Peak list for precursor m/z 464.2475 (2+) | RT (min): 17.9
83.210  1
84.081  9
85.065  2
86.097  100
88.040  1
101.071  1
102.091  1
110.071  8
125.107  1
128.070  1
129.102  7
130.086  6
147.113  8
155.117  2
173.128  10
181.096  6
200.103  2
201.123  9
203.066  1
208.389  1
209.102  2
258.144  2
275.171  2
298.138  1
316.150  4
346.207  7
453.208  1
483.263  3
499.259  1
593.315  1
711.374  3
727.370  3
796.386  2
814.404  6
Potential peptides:
1) LSDLH[+15.9949]AQK | leaning
Measured neutral mass: 926.480 Da
Fragment matches:
86.10 Imm-L/I
173.13 a2
84.08 Imm-K-NH3
201.12 b2
110.07 Imm-H
147.11 y1
129.10 y1-H2O
346.21 y3
130.09 y1-NH3
814.40 y7
316.15 b3
727.37 y6
200.10 int AQ
275.17 y2
258.14 y2-NH3
796.39 y7-H2O
298.14 b3-H2O
499.26 y4
101.07 Imm-Q
453.21 int DLH[+15.9949]A
88.04 Imm-D
203.07 int SD

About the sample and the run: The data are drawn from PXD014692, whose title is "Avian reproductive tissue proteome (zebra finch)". Species of origin: Taeniopygia guttata. Sample conditions: run type: fraction series; extract: RIPA buffer protein extract, SDS-PAGE in-gel tryptic digest. The protease here was trypsin. These are HCD spectra acquired on Q Exactive.